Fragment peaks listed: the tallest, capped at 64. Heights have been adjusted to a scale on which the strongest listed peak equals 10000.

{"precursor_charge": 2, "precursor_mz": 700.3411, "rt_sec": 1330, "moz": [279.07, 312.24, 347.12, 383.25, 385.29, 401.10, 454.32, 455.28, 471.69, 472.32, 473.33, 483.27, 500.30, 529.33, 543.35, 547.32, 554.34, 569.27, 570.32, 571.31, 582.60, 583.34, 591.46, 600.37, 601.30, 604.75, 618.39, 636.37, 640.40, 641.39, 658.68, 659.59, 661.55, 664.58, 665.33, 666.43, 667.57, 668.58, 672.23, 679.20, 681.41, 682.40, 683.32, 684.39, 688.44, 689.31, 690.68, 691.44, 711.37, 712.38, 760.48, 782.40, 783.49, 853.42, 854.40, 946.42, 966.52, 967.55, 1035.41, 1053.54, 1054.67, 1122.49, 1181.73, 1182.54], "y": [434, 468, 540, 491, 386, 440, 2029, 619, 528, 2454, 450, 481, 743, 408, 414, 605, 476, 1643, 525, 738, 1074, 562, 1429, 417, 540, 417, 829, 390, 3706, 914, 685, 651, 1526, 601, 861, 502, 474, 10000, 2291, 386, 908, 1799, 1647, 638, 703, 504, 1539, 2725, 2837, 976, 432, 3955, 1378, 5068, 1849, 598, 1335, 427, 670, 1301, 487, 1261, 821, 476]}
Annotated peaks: 312.24 y2, 347.12 b3, 383.25 y3, 454.32 y4, 455.28 y4+i, 529.33 b5-18, 547.32 b5, 569.27 y5, 570.32 y5+i, 591.46 y12^2, 600.37 b6-18, 601.30 b6-17, 618.39 b6, 640.40 y6, 641.39 y6+i, 672.23 b7-17, 689.31 b7, 691.44 precursor-18^2, 711.37 y7, 712.38 y7+i, 760.48 b8, 782.40 y8, 783.49 y8+i, 853.42 y9, 854.40 y9+i, 946.42 b10, 966.52 y10, 967.55 y10+i, 1053.54 y11, 1054.67 y11+i, 1181.73 y12, 1182.54 y12+i
Leading candidate: AM[Oxidation]QSLAAAADAAHR
Est. probability: 99%
Mods: oxidation on M2; Calculated monoisotopic mass: 1398.6674 Da; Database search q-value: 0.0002; From protein: Probable peptidoglycan biosynthesis protein MviN (mviN, P9WJK3); Position in protein: 811-824; Taxon: Mycobacterium tuberculosis; Precursor neutral mass: 1398.668 Da; Order not shown by the fragments: A1-M2, H13-R14

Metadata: Material from Mycobacterium tuberculosis variant bovis BCG was analysed. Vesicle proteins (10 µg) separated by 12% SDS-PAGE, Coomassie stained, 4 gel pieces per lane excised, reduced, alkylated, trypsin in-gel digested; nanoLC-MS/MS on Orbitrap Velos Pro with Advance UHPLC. The sample: strain: BCG; material: membrane vesicles; extract: SDS-PAGE in-gel tryptic digest. Proteins were cut into peptides with trypsin. Data were collected on LTQ Orbitrap Velos Pro. Fragment m/z values are accurate only to about 0.5.